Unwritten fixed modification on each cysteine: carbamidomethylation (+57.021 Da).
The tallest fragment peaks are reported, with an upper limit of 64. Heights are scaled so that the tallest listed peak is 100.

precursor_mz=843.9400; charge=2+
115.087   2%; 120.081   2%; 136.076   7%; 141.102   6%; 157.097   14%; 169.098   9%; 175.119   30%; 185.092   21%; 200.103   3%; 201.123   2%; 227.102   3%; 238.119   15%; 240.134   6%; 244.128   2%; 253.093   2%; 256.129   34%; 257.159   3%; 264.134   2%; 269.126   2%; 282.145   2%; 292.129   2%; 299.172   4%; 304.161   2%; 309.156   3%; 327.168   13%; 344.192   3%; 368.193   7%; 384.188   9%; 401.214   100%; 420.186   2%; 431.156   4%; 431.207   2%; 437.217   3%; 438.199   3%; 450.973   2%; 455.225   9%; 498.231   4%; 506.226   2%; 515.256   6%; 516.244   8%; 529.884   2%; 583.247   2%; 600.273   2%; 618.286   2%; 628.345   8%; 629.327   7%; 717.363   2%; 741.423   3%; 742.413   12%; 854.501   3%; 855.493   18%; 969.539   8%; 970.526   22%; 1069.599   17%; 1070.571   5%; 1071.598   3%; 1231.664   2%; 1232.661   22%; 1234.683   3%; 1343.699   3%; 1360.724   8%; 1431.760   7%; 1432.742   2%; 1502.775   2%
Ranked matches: {"SPAAQYVDLLLN[Deamidated]PER": "99%"}
Modified residues: deamidation on N12 | Explained intensity: 85% | Bonds covered: 13 of 14 | Species: Homo sapiens
Fragment ions: {"Imm-Y": 136.076, "internal PA-CO": 141.102, "a2": 157.097, "internal PA": 169.098, "y1": 175.119, "b2": 185.092, "internal AQ": 200.103, "internal PE": 227.102, "b3-H2O": 238.119, "internal PAA": 240.134, "b3": 256.129, "internal QY-CO": 264.134, "internal QY": 292.129, "a4": 299.172, "y2": 304.161, "b4-H2O": 309.156, "b4": 327.168, "internal PAAQ": 368.193, "y3-NH3": 384.188, "y3": 401.214, "b5-H2O": 437.217, "b5-NH3": 438.199, "b5": 455.225, "y4-H2O": 498.231, "internal QYVD": 506.226, "y4": 516.244, "b6-H2O": 600.273, "b6": 618.286, "y5": 629.327, "b7": 717.363, "y6": 742.413, "y7": 855.493, "y8": 970.526, "y9": 1069.599, "y10": 1232.661, "y11-NH3": 1343.699, "y11": 1360.724, "y12": 1431.760, "y13": 1502.775}

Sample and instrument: The analysed material came from Homo sapiens. Digestion protease: trypsin. Frag. method: HCD.